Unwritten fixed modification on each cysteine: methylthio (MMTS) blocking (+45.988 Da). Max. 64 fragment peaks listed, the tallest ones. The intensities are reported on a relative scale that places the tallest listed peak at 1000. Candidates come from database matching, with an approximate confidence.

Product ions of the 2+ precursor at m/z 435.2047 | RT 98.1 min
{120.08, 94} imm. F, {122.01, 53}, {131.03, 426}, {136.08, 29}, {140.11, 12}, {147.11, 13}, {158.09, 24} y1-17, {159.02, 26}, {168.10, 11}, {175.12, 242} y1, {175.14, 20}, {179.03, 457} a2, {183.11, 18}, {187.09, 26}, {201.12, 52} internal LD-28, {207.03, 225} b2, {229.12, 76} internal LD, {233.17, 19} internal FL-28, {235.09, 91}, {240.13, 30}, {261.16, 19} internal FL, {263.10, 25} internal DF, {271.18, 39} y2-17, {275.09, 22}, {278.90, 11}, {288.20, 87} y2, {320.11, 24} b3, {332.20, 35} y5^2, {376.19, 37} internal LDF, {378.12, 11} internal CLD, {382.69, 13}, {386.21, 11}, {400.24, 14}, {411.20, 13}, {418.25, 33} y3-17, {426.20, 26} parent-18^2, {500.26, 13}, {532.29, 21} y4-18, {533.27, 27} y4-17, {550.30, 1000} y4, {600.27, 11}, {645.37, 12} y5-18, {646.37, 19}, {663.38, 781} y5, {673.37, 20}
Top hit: GCLDFLR (0.80)
Neutral mass: 868.395 Da

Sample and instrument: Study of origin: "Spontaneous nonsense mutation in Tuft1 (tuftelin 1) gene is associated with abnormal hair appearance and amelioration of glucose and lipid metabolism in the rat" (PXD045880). Species sampled: Rattus norvegicus. Recorded for this sample: strain: BXH6 recombinant inbred; material: liver; genotype: Tuft1 nonsense mutant. Proteins were subjected to digestion with trypsin. Mass spectrometer: Orbitrap Exploris 480. Fragmentation method: HCD.